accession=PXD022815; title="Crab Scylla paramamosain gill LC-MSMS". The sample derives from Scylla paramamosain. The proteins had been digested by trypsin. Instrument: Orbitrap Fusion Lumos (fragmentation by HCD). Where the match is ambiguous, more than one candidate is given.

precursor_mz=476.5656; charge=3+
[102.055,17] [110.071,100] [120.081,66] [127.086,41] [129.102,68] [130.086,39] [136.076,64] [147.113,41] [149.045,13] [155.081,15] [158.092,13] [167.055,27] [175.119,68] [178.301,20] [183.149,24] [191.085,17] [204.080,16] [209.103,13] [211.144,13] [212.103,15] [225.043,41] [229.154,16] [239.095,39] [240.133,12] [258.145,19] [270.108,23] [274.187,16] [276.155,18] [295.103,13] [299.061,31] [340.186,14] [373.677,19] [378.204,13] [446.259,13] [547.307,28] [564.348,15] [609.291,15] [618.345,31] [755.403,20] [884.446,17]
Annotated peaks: [(147.113, "y1"), (276.155, "y2"), (446.259, "y4"), (547.307, "y5"), (618.345, "y6"), (755.403, "y7"), (378.204, "y7^2"), (884.446, "y8"), (129.102, "y1-H2O"), (130.086, "y1-NH3"), (258.145, "y2-H2O"), (155.081, "b2-CH4SO"), (270.108, "b3-CH4SO"), (609.291, "b6-CH4SO"), (191.085, "a2"), (340.186, "PLE internal"), (102.055, "Imm-E"), (110.071, "Imm-H")]
Proposed sequence: M[Oxidation]ADPLEHATGLEK
Confidence: 75%
Also possible: MADP[Oxidation]LEHATGLEK (prob. 25%)
These differ only in where the modification sits.
Source protein: Uncharacterized protein (O3P69_000572, A0AAW0UR79) | Residues: 29-41 | Observed mass: 1426.675 Da